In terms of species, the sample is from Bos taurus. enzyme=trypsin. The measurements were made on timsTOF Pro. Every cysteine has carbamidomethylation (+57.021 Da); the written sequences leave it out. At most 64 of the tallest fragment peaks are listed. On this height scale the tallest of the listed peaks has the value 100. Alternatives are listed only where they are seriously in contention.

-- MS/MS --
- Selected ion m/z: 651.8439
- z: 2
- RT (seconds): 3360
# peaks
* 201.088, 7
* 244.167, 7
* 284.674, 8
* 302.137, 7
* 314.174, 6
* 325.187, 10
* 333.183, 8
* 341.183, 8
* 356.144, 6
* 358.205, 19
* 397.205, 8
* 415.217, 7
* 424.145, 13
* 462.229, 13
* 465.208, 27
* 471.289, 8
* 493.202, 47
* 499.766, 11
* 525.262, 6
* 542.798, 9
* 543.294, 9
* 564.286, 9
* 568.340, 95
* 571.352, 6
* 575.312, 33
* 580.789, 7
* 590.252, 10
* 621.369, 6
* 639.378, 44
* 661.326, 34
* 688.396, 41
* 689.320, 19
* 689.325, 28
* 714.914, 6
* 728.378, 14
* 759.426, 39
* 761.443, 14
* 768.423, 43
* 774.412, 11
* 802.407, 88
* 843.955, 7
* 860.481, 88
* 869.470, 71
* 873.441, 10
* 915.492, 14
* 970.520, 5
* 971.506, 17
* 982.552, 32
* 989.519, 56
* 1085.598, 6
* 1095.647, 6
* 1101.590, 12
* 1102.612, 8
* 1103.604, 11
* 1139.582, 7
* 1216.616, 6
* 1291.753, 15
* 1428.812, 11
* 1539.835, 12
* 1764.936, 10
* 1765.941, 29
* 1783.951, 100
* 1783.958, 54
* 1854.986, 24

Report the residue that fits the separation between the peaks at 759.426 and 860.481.
Observed difference: 101.055. Matching residue: threonine (T). Residue mass: 101.048.

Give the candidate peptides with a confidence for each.
* AELETALLEGTR, probability 99%

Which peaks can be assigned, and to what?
{"y3": 333.183, "y4": 462.229, "y5": 575.312, "y6": 688.396, "y7": 759.426, "y8": 860.481, "y9": 989.519, "y10": 1102.612, "b2": 201.088, "b3": 314.174, "b7": 728.378, "b9": 970.520, "y9-H2O": 971.506, "y10-NH3": 1085.598, "y10-H2O^2": 542.798, "y10-NH3^2": 543.294, "internal-LETA": 415.217}
Apparently also in the isolation window: VAPEEHPVLLTEAPLNPK, charge 3, m/z 652.02; its peaks: y3 358.205, b4 397.205, y4 471.289, y5 568.340, y6 639.378, y7 768.423, y8 869.470, y9 982.552, y12 1291.753, y13 1428.812, y16 1783.951, y17 1854.986